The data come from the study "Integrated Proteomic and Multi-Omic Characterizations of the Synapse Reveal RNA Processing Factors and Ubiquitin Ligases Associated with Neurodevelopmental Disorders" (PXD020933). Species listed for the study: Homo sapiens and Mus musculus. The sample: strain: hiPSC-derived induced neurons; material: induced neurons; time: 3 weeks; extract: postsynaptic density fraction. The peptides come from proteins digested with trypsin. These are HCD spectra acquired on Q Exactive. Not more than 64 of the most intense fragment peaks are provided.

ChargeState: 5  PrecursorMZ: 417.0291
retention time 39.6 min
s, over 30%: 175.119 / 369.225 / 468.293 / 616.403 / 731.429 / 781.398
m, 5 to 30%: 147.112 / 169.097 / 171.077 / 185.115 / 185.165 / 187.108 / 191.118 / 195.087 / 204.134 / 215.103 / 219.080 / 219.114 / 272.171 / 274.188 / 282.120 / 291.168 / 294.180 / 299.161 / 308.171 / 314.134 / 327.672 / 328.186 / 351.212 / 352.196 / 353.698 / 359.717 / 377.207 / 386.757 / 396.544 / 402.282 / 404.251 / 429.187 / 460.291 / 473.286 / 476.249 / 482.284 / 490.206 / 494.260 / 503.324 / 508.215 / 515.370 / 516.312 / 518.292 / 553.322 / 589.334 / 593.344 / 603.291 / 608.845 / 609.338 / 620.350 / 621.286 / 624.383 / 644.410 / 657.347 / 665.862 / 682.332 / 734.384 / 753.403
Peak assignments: y1 (147.112); b3 (308.171); y6++ (386.757); y3 (402.282); y7++ (460.291); y4 (515.370); y9++ (553.322); b6-H2O (603.291); y5 (644.410); y11-NH3++ (665.862); b7 (734.384)
Leading candidate: LGHPDTLNQGEFKELVRK (90%)
Elemental formula: C92H149N27O28 | Calculated monoisotopic mass: 2080.1065 Da | Intensity explained: 11% | Backbone bonds with an ion: 9 of 17 | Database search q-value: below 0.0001 | Order taken from the database: L1-H3, P4-L7, N8-Q9, G10-E11, V16-R17
Likely also present: GSHFPVGVVPPR [z=3] - y1 (175.119); y2 (272.171); b3 (282.120); y3 (369.225); b4 (429.187); y4 (468.293); y6 (624.383); b7 (682.332); b8 (781.398)